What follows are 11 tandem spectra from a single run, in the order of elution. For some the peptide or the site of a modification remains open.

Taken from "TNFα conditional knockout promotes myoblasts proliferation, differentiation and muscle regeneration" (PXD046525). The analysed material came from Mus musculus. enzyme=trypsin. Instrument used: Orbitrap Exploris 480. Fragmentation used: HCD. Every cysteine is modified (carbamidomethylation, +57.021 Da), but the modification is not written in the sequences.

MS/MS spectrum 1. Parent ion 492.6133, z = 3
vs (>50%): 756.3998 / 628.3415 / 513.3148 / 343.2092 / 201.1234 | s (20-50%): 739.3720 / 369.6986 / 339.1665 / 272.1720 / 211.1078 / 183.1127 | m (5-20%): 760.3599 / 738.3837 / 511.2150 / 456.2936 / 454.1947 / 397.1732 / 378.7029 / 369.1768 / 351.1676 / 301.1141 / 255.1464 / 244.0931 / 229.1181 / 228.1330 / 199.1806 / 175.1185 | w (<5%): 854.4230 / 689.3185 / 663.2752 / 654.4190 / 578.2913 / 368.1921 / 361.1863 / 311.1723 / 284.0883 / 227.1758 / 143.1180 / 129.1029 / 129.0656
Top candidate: KPQHTETPLLSPK (low, 60%); else another sequence or form (low, 40%)
Fragment assignments:
- 654.4190: y(6)
- 361.1863: b(6)^2
- 129.1029: y(1)-H2O

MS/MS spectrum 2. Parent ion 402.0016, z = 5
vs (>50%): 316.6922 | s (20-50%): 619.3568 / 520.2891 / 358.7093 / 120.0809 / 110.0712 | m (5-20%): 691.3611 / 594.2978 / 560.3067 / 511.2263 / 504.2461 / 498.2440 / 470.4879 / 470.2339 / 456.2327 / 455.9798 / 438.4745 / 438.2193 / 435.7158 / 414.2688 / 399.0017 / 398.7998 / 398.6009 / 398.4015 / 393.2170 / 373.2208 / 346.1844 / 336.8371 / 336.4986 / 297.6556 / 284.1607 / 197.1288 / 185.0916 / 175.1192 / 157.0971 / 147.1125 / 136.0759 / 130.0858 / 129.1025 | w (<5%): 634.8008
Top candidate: QGADRPLGGFHGCIHEVR (low, 60%); else another sequence or form (low, 40%)
Fragment assignments:
- 175.1192: y(1)
- 435.7158: y(7)^2
- 504.2461: y(8)^2
- 336.4986: y(8)^3
- 634.8008: y(11)^2
- 511.2263: b(5)-NH3
- 398.4015: parent-H2O^5
- 398.6009: parent-NH3^5
- 110.0712: imm(H)
- 120.0809: imm(F)
- 398.7998: parent-NH3^5 M+1
- 399.0017: parent-NH3^5 M+2

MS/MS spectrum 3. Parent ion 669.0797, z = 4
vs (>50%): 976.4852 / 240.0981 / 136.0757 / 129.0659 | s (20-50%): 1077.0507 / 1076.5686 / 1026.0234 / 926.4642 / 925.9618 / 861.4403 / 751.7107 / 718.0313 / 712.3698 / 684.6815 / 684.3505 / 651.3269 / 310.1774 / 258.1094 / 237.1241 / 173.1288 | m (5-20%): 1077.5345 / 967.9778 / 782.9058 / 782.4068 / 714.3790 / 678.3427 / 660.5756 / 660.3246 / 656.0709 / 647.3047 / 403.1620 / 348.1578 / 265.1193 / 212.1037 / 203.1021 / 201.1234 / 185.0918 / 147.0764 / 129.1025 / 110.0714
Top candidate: EQYTTVTEGTHIERPENQHIYK (high, 90%)
Fragment assignments:
- 310.1774: y(2)
- 782.4068: y(12)^2
- 861.4403: y(14)^2
- 925.9618: y(15)^2
- 976.4852: y(16)^2
- 651.3269: y(16)^3
- 1026.0234: y(17)^2
- 684.3505: y(17)^3
- 718.0313: y(18)^3
- 751.7107: y(19)^3
- 258.1094: b(2)
- 129.1025: y(1)-H2O
- 147.0764: y(2)-NH3^2
- 967.9778: y(16)-NH3^2
- 240.0981: b(2)-H2O
- 403.1620: b(3)-H2O
- 173.1288: int. TV-CO
- 185.0918: int. TT-H2O
- 201.1234: int. TV
- 203.1021: int. TT
- 237.1241: int. YT-CO
- 265.1193: int. YT
- 110.0714: imm(H)
- 136.0757: imm(Y)
- 684.6815: y(17)^3 M+1
- 782.9058: y(12)^2 M+1
- 926.4642: y(15)^2 M+1

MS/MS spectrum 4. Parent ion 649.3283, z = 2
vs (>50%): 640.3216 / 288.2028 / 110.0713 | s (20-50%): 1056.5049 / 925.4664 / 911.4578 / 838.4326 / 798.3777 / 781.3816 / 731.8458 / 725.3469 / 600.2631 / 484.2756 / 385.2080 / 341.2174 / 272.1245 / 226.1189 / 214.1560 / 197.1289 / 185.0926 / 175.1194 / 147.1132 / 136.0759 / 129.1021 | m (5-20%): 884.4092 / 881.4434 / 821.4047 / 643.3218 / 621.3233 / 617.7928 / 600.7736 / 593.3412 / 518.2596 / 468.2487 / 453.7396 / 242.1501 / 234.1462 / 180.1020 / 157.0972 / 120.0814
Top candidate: QIMSLEQAYSK (very high, 99%)
Fragment assignments:
- 147.1132: y(1)
- 234.1462: y(2)
- 468.2487: y(4)
- 725.3469: y(6)
- 838.4326: y(7)
- 925.4664: y(8)
- 1056.5049: y(9)
- 242.1501: b(2)
- 129.1021: y(1)-H2O
- 821.4047: y(7)-NH3
- 214.1560: a(2)
- 640.3216: parent-H2O^2
- 136.0759: imm(Y)

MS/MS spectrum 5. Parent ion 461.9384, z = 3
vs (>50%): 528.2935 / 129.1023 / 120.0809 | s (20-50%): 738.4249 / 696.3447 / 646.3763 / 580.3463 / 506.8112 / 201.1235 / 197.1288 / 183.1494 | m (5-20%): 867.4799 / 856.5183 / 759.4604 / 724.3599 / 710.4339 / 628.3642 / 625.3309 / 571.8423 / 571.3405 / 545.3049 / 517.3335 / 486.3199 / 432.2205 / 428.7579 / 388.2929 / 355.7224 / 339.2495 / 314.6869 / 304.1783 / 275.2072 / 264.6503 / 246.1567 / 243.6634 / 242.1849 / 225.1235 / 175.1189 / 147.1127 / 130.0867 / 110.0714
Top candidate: (pyro)-QLFRPIEELKK (very high, 99%)
Fragment assignments:
- 147.1127: y(1)
- 275.2072: y(2)
- 388.2929: y(3)
- 517.3335: y(4)
- 646.3763: y(5)
- 759.4604: y(6)
- 856.5183: y(7)
- 428.7579: y(7)^2
- 506.8112: y(8)^2
- 580.3463: y(9)^2
- 225.1235: b(2)
- 528.2935: b(4)
- 264.6503: b(4)^2
- 738.4249: b(6)
- 867.4799: b(7)
- 129.1023: y(1)-H2O
- 130.0867: y(1)-NH3
- 628.3642: y(5)-H2O
- 314.6869: y(5)-H2O^2
- 571.3405: y(9)-H2O^2
- 197.1288: a(2)
- 710.4339: a(6)
- 242.1849: int. LK
- 304.1783: int. FR
- 120.0809: imm(F)
- 571.8423: y(9)-H2O^2 M+1

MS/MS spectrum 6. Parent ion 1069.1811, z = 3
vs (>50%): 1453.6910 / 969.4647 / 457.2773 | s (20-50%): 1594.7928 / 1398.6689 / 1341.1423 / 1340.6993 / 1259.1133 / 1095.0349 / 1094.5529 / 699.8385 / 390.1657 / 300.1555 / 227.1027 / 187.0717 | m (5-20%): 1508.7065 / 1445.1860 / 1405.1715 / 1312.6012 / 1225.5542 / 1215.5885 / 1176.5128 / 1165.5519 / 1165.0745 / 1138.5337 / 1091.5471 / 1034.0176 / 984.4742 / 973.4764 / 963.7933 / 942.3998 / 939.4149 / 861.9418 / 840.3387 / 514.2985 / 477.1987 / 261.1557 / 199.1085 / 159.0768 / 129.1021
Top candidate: DALPEYSTFDVNMKPVPQEACQEVPVNK (very high, 99%)
Fragment assignments:
- 261.1557: y(2)
- 457.2773: y(4)
- 973.4764: y(8)
- 1398.6689: y(12)
- 699.8385: y(12)^2
- 1594.7928: y(14)
- 861.9418: y(15)^2
- 1034.0176: y(18)^2
- 1091.5471: y(19)^2
- 1165.0745: y(20)^2
- 1215.5885: y(21)^2
- 1259.1133: y(22)^2
- 1405.1715: y(24)^2
- 1453.6910: y(25)^2
- 969.4647: y(25)^3
- 187.0717: b(2)
- 300.1555: b(3)
- 129.1021: y(1)-H2O
- 1445.1860: y(25)-NH3^2
- 159.0768: a(2)
- 199.1085: int. PE-CO
- 227.1027: int. PE
- 390.1657: int. PEY
- 477.1987: int. PEYS

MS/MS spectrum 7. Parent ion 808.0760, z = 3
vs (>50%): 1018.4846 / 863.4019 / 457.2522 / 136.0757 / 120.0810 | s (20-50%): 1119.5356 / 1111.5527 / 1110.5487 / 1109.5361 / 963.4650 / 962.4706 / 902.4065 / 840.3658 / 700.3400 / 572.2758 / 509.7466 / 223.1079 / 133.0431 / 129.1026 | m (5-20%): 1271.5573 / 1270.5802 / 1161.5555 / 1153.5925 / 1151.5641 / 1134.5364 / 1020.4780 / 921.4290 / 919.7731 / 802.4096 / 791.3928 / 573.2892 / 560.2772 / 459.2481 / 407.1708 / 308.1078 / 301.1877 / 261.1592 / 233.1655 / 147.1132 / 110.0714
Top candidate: IDKDFLQGICLTPDCEGIISK (high, 90%)
Fragment assignments:
- 147.1132: y(1)
- 921.4290: y(8)
- 1018.4846: y(9)
- 509.7466: y(9)^2
- 1119.5356: y(10)
- 560.2772: y(10)^2
- 459.2481: b(8)^2
- 129.1026: y(1)-H2O
- 802.4096: parent-NH3^3
- 120.0810: imm(F)
- 133.0431: imm(C(cam))

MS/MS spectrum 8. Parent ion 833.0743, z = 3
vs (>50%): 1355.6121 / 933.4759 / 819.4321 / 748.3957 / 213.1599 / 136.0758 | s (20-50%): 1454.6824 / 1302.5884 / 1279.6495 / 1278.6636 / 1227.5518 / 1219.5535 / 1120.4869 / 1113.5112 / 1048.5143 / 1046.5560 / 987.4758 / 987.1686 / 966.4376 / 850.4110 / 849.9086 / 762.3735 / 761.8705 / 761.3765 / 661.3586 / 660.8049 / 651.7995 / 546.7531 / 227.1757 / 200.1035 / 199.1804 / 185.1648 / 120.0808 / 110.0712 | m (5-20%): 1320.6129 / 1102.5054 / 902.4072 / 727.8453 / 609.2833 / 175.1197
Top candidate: VDLQHFCGYVTMLNASSQLASR (high, 90%)
Fragment assignments:
- 175.1197: y(1)
- 661.3586: y(6)
- 748.3957: y(7)
- 819.4321: y(8)
- 933.4759: y(9)
- 1046.5560: y(10)
- 1278.6636: y(12)
- 1120.4869: b(9)
- 1219.5535: b(10)
- 1320.6129: b(11)
- 660.8049: b(11)^2
- 762.3735: y(14)-NH3^2
- 1302.5884: b(11)-H2O
- 651.7995: b(11)-H2O^2
- 110.0712: imm(H)
- 120.0808: imm(F)
- 136.0758: imm(Y)
Further peaks fit a co-eluting peptide: VLVGANFEEVAFDEK [z=2] - b(2) 213.1599, y(8) 966.4376, y(9) 1113.5112, y(10) 1227.5518, y(12) 1355.6121, y(13) 1454.6824

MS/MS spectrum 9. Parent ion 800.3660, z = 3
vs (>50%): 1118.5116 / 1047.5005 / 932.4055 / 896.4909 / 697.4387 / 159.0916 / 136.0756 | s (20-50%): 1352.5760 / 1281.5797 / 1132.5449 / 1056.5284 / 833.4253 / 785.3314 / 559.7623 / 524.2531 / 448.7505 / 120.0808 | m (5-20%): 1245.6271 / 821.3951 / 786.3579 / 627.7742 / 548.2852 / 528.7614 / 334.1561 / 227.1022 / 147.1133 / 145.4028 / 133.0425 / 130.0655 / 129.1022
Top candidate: DDRDSPVFWYAPECLIQCK (high, 90%)
Fragment assignments:
- 147.1133: y(1)
- 548.2852: y(4)
- 821.3951: y(6)
- 1047.5005: y(8)
- 524.2531: y(8)^2
- 559.7623: y(9)^2
- 1281.5797: y(10)
- 785.3314: b(7)
- 932.4055: b(8)
- 1118.5116: b(9)
- 1352.5760: b(11)
- 129.1022: y(1)-H2O
- 227.1022: int. PE
- 120.0808: imm(F)
- 133.0425: imm(C(cam))
- 136.0756: imm(Y)
- 159.0916: imm(W)

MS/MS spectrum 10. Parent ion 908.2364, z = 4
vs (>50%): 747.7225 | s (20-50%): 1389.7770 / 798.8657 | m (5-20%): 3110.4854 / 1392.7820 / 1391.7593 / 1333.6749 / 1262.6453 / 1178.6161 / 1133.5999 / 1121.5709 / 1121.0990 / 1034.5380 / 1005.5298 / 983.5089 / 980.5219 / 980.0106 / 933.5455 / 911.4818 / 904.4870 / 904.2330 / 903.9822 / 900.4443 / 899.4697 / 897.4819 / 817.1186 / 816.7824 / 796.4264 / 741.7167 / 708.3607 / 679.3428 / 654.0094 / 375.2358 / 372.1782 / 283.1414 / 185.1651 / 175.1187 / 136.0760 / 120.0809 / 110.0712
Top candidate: VLDILQHIQTLDPGQHGAVGYLVQHTLEHIER (high, 90%)
Fragment assignments:
- 175.1187: y(1)
- 796.4264: y(6)
- 897.4819: y(7)
- 1034.5380: y(8)
- 911.4818: y(16)^2
- 980.0106: y(17)^2
- 747.7225: y(20)^3
- 983.5089: y(26)^3
- 1389.7770: b(12)
- 185.1651: a(2)
- 903.9822: parent-NH3^4
- 283.1414: int. PGQ
- 110.0712: imm(H)
- 136.0760: imm(Y)
- 904.2330: parent-NH3^4 M+1
- 904.4870: parent-NH3^4 M+2

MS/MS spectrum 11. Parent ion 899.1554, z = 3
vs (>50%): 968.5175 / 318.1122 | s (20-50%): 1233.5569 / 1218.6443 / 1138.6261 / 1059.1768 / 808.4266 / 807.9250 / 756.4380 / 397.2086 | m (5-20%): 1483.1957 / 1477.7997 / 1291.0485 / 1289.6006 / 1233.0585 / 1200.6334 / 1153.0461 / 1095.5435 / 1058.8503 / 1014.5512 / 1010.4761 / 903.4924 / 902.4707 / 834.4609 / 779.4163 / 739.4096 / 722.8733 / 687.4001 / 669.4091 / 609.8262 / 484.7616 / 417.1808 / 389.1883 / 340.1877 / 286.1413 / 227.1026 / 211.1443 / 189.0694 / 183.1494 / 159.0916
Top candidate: SLVHLHFPTWPELGLPDSPGNLLR (high, 90%)
Fragment assignments:
- 669.4091: y(6)
- 756.4380: y(7)
- 968.5175: y(9)
- 484.7616: y(9)^2
- 1138.6261: y(11)
- 1477.7997: y(14)
- 739.4096: y(14)^2
- 687.4001: b(6)
- 834.4609: b(7)
- 1218.6443: b(10)
- 609.8262: b(10)^2
- 722.8733: b(12)^2
- 779.4163: b(13)^2
- 807.9250: b(14)^2
- 1014.5512: b(9)-H2O
- 1200.6334: b(10)-H2O
- 183.1494: int. LP-CO
- 211.1443: int. LP
- 227.1026: int. PE
- 340.1877: int. PEL
- 397.2086: int. PELG
- 159.0916: imm(W)
- 808.4266: b(14)^2 M+1